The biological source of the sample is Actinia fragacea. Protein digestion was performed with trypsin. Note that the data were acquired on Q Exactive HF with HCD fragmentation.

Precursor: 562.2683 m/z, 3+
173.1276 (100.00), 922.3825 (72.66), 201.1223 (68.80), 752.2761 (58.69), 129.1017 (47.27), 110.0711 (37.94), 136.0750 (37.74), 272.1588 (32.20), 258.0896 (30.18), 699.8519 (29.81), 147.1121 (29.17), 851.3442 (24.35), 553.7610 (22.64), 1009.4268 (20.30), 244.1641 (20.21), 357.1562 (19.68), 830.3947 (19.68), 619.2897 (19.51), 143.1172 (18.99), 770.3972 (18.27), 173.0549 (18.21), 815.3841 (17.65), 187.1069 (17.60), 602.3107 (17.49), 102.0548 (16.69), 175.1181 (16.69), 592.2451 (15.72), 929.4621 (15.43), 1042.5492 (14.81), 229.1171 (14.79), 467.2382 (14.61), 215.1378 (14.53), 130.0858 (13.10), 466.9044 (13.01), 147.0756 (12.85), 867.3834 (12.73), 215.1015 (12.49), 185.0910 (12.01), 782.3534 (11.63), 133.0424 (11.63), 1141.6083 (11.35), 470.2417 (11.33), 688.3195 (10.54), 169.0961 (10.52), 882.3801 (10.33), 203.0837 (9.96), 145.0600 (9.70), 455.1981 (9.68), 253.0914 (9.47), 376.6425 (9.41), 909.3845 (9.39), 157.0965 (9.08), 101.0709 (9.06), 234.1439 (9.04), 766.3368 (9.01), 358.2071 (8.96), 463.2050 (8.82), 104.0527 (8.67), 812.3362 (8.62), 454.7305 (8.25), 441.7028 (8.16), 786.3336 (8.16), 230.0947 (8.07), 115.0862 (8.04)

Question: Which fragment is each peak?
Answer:
147.1121	y1
234.1439	y2
830.3947	y7
929.4621	y8
1042.5492	y9
1141.6083	y10
699.8519	y12++
466.9044	y12+++
173.0549	b2
129.1017	y1-H2O
130.0858	y1-NH3
145.0600	a2
110.0711	H immonium
133.0424	C(cam) immonium
467.2382	y12+++ isotope

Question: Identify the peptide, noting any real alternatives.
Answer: DGNPC(+57.02)VIVTDKDHSK
Probability correct: 0.99